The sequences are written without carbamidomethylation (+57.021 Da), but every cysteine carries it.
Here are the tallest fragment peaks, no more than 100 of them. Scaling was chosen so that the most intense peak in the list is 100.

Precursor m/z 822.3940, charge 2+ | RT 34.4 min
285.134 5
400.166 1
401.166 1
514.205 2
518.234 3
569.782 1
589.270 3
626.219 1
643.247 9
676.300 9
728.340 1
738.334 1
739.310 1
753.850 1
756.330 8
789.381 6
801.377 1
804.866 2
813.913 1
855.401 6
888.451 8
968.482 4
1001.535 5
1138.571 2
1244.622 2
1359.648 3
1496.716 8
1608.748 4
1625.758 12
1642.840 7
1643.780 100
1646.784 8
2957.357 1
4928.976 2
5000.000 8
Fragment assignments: 518.234 is y5 | 589.270 is y6 | 676.300 is y7 | 789.381 is y8 | 888.451 is y9 | 1001.535 is y10 | 1244.622 is y12 | 1359.648 is y13 | 1496.716 is y14 | 285.134 is b2 | 400.166 is b3 | 514.205 is b4 | 643.247 is b5 | 756.330 is b6 | 855.401 is b7 | 968.482 is b8 | 626.219 is b5-NH3 | 739.310 is b6-NH3 | 728.340 is a6 | 1643.780 is parent
Candidate peptides: {"FHDNEIVLSAGNDGR": 0.99}
Chemical formula: C69H106N22O25
Precursor mass error: +2.1 ppm
Matched intensity: 78%
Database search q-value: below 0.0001

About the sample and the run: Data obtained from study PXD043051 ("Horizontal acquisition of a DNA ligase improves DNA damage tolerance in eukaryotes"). The sample material stems from Adineta vaga. The sample: material: whole animal soluble protein extract. Proteins were proteolysed with trypsin. The experiment used timsTOF Pro as its mass spectrometer.